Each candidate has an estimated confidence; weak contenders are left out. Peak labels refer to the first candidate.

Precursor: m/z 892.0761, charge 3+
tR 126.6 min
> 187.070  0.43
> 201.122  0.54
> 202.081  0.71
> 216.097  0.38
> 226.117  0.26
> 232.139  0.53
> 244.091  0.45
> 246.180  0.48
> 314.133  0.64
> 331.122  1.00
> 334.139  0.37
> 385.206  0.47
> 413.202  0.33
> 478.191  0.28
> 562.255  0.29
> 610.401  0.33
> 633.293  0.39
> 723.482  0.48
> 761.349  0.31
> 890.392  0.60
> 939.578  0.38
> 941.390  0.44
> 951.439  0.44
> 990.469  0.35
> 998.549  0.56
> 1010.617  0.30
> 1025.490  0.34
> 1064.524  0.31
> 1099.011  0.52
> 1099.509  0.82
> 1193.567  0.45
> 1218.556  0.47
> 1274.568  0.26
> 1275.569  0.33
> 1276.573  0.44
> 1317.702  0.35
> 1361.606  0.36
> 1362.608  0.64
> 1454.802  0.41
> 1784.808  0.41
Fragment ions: 202.081 is b3, 244.091 is internal-GGE, 246.180 is y2, 314.133 is internal-PTD, 331.122 is b4, 334.139 is internal-GEF, 413.202 is internal-PTDV, 478.191 is b5, 890.392 is b9, 951.439 is y8, 1064.524 is y9, 1099.011 is y19^2, 1099.509 is y19^2 13C, 1193.567 is y10, 1784.808 is y15
Best candidate: SGGEFPTDVTFDEVELSDMKEDVK, very likely, 90%
Error: +2.3 ppm
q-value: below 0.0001
Source protein: Cullin 7 (CUL7, A0A671YEL9)
Residues: 180-203
Taxon: Sparus aurata
Order taken from the database: S1-G3, P6-V9, T10-V14, S17-D22, V23-K24
Probable second peptide in the scan: RLLNLLSQAQTASGPMVEQASQDGR/3 at m/z 890.79, with 232.139 is y2, 562.255 is y5, 610.401 is b5, 633.293 is y6, 723.482 is b6, 761.349 is y7, 1274.568 is y12, 1361.606 is y13

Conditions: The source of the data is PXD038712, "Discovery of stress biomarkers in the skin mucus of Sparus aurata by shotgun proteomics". Organism of origin: Sparus aurata. Sample details: material: skin mucus; treatment: hypoxia. Proteins were proteolysed with trypsin. The instrument was Q Exactive.